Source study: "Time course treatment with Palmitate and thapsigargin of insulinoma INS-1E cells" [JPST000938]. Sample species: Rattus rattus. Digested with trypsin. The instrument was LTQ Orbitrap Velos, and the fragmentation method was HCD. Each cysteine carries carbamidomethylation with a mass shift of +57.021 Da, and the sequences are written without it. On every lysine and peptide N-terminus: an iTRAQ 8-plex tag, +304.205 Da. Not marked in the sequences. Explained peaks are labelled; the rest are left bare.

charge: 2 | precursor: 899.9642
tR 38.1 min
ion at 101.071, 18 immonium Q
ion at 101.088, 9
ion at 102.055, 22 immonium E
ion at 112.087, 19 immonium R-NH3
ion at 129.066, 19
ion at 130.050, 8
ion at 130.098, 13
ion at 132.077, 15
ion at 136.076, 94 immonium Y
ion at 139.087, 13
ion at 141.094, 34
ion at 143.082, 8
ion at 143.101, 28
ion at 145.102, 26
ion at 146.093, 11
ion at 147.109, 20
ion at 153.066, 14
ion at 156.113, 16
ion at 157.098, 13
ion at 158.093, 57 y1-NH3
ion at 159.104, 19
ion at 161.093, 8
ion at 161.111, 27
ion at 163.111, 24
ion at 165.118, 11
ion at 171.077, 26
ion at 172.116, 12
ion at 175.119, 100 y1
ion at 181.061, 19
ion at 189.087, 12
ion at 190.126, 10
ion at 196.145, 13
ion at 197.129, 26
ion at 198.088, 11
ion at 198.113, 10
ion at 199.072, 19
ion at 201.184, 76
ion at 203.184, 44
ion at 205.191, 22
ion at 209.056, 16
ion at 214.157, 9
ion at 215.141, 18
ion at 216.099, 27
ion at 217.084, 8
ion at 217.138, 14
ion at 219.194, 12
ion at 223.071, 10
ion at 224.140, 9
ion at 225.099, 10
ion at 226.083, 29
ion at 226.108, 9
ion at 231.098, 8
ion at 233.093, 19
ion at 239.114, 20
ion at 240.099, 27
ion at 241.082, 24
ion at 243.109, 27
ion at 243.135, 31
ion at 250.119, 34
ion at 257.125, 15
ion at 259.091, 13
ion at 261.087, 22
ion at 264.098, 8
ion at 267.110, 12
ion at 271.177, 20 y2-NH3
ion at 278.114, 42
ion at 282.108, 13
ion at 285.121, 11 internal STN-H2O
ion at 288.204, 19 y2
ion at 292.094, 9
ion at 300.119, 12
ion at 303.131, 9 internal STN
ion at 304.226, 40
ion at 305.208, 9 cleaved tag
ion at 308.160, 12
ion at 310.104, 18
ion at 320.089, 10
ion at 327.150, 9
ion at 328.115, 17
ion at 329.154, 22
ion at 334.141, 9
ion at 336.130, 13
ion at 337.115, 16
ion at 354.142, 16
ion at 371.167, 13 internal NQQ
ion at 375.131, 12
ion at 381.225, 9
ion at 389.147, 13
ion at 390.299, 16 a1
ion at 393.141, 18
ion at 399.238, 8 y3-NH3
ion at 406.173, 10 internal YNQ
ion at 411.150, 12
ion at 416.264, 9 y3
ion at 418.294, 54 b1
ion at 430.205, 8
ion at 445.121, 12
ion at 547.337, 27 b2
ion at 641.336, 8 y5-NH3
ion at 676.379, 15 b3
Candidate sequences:
1. LEESTNYNQQLR (confidence 99%)
Modified residues: only the fixed ones; Monoisotopic mass: 1797.9164 Da; Intensity explained: 28%; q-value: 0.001; Neutral mass: 1797.914 Da; Residues whose order the peaks leave open: S4-Q9